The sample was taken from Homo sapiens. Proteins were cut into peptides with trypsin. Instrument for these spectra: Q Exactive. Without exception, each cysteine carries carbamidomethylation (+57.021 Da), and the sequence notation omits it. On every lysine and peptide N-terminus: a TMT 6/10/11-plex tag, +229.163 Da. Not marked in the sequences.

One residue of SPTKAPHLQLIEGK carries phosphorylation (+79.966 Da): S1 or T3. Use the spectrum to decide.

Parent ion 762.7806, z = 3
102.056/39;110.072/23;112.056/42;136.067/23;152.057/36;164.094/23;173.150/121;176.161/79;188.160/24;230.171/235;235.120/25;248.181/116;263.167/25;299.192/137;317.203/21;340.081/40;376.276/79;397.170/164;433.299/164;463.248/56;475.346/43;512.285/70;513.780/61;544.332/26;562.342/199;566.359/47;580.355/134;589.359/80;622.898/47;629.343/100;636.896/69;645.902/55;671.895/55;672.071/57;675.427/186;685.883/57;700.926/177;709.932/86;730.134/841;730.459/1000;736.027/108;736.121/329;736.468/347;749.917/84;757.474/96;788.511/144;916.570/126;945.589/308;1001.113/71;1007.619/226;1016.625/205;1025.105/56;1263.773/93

On the basis of b1 at 397.170 and y13++ at 945.589, the site that fits is S1, not T3. The modification is on S1: S[Phospho]PTKAPHLQLIEGK.

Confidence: 0.99
Peak labels:
945.589  y13++
230.171  cleaved tag
562.342  y3
675.427  y4
700.926  b9-H3PO4++
433.299  y2
397.170  b1
788.511  y5
580.355  b7-H3PO4++
916.570  y6
629.343  b7++
757.474  b10-H3PO4++
1263.773  y9
749.917  b9++
376.276  y1
512.285  b5++
636.896  b8-H3PO4++
685.883  b8++
102.056  immonium E
544.332  y3-H2O
110.072  immonium H